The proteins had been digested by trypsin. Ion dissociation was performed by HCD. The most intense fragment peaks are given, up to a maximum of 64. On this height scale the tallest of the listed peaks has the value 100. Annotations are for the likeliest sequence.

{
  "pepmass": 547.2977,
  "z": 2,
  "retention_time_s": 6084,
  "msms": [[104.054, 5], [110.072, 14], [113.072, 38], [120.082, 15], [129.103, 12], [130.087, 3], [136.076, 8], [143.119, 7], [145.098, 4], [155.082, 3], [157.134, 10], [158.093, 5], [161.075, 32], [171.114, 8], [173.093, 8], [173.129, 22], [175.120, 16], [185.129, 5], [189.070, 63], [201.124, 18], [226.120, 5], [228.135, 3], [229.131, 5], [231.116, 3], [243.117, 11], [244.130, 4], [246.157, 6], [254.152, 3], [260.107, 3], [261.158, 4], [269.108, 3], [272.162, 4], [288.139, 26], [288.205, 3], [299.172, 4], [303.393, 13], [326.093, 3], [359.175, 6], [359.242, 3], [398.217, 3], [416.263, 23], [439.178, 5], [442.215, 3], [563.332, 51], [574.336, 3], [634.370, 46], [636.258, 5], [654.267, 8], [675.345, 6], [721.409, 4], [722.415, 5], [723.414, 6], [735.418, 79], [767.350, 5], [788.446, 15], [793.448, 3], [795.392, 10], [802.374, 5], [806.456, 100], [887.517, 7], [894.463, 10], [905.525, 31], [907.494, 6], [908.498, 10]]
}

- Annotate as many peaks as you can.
  175.120 y1; 246.157 y2; 359.242 y3; 416.263 y4; 563.332 y5; 634.370 y6; 735.418 y7; 806.456 y8; 905.525 y9; 189.070 b2; 288.139 b3; 359.175 b4; 158.093 y1-NH3; 229.131 y2-NH3; 788.446 y8-H2O; 887.517 y9-H2O; 442.215 b5-H2O; 161.075 a2; 143.119 int VA-CO; 145.098 int AT-CO; 155.082 int AT-H2O; 157.134 int IA-CO; 171.114 int VA; 173.093 int AT; 185.129 int IA; 226.120 int ATA-H2O; 231.116 int MV; 244.130 int ATA; 254.152 int VAT-H2O; 272.162 int VAT; 104.054 imm M; 120.082 imm F

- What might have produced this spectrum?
  * GMVATAFGIAR: 99%